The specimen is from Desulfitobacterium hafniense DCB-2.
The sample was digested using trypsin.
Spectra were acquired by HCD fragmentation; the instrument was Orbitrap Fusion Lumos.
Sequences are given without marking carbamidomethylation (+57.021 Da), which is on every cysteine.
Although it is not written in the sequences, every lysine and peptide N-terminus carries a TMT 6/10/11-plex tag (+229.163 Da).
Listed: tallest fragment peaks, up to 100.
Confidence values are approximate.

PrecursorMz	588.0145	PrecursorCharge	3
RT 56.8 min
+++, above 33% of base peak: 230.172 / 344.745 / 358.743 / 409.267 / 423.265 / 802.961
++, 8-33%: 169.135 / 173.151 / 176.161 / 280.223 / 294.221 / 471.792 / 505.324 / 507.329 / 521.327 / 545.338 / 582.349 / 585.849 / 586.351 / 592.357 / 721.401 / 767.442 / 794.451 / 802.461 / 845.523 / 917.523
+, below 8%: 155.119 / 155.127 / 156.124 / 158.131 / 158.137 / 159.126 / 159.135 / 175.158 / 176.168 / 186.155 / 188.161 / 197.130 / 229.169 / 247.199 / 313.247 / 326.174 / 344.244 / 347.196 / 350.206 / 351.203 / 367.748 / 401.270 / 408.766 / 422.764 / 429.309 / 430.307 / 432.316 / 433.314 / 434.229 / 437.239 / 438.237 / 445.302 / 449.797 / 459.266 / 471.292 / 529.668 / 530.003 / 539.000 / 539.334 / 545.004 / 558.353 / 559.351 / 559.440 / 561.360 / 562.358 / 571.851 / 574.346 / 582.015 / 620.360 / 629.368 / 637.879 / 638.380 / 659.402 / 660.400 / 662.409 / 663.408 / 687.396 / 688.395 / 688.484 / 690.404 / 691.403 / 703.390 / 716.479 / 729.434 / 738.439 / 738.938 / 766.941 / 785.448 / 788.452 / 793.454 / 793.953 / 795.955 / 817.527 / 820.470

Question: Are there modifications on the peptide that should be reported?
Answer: No, there is none to report.

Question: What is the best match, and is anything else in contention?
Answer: KEEPVESKE - secure, 99%

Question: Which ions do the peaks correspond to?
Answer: tag ion (230.172), b1++ (294.221), int. EPV (326.174), b2++ (358.743), b3++ (423.265), y6++ (459.266), b4++ (471.792), y2+ (505.324), b5++ (521.327), a1+ (559.440), y3-H2O+ (574.346), parent-H2O+++ (582.015), b6++ (585.849), b6++ iso1 (586.351), y3+ (592.357), b7-H2O++ (620.360), b7++ (629.368), a2+ (688.484), y4-H2O+ (703.390), b2+ (716.479), y4+ (721.401), y5-H2O+ (802.461), a3+ (817.527), y5+ (820.470), b3+ (845.523), y6+ (917.523)

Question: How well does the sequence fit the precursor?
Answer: theoretical_mz=588.0116; error=+5.0 ppm.

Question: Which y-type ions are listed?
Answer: y2, y3, y4, y5 and y6.

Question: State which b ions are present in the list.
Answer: b1, b2, b3, b4, b5, b6 and b7.